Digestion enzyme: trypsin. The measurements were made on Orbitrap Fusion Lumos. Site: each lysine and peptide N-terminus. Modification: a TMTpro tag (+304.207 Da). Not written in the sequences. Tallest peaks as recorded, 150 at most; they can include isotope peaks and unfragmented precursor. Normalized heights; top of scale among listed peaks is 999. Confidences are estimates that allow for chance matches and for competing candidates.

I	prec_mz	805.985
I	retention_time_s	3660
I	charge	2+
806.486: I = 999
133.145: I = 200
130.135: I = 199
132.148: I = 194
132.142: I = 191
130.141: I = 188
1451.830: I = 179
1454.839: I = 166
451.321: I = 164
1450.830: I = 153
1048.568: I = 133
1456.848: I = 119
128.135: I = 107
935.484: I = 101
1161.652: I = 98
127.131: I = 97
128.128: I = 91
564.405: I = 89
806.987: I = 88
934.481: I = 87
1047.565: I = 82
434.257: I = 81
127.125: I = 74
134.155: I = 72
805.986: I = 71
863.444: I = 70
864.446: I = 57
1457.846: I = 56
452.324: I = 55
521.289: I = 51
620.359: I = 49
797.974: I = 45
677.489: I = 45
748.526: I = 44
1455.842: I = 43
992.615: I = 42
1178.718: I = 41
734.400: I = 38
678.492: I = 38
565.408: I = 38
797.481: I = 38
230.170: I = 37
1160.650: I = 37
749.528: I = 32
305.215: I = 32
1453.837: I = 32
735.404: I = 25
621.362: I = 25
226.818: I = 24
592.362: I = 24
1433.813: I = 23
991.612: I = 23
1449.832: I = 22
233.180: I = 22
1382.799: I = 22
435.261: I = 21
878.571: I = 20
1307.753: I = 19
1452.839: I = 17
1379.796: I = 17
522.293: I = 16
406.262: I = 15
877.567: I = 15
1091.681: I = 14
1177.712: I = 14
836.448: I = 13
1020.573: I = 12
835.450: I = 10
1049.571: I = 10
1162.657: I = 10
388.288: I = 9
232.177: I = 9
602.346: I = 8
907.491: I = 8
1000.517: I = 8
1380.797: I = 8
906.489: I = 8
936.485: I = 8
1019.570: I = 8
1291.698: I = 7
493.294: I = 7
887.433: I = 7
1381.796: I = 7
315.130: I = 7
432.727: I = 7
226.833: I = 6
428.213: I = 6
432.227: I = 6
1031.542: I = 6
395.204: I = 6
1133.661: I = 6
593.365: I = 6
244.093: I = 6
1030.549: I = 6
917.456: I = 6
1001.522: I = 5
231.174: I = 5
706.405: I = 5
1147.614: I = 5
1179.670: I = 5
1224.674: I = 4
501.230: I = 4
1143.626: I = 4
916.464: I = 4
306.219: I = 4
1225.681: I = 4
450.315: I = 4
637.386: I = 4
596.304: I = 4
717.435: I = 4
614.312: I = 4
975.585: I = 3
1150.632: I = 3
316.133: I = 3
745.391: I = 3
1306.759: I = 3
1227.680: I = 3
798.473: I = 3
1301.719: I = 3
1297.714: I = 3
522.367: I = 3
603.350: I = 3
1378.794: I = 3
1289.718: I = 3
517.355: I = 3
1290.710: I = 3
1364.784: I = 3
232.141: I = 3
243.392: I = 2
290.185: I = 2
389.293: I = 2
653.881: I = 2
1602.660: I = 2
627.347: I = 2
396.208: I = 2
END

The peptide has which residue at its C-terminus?
Lysine (K)

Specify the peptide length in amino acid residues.
It contains 9 residues.

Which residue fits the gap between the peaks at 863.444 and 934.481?
Spacing 71.037 -> alanine (A), residue mass 71.037.

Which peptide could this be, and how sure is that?
ESVNEALIK (99%)

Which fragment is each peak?
mz,ion
451.321,y1
564.405,y2
677.489,y3
748.526,y4
877.567,y5
991.612,y6
1177.712,y8
434.257,b1
521.289,b2
620.359,b3
734.400,b4
863.444,b5
934.481,b6
1047.565,b7
1160.650,b8
602.346,b3-H2O
916.464,b6-H2O
917.456,b6-NH3
1143.626,b8-NH3
406.262,a1
493.294,a2
592.362,a3
706.405,a4
835.450,a5
906.489,a6
1019.570,a7
805.986,precursor++
315.130,int. NEA
428.213,int. NEAL
305.215,cleaved tag
127.125,tag reporter
127.131,tag reporter
128.128,tag reporter
128.135,tag reporter
130.135,tag reporter
130.141,tag reporter
132.142,tag reporter
132.148,tag reporter
133.145,tag reporter
134.155,tag reporter
306.219,cleaved tag M+1
316.133,int. NEA M+1
435.261,b1 M+1
452.324,y1 M+1
522.293,b2 M+1
565.408,y2 M+1
593.365,a3 M+1
603.350,b3-H2O M+1
621.362,b3 M+1
678.492,y3 M+1
735.404,b4 M+1
749.528,y4 M+1
864.446,b5 M+1
907.491,a6 M+1
935.484,b6 M+1
936.485,b6 M+2

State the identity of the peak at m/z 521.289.
What appears at m/z 521.289 is b2, namely the first 2 residues (ES), charge 1+.

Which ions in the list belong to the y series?
y1, y2, y3, y4, y5, y6 and y8.

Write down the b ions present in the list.
b1, b2, b3, b4, b5, b6, b7 and b8.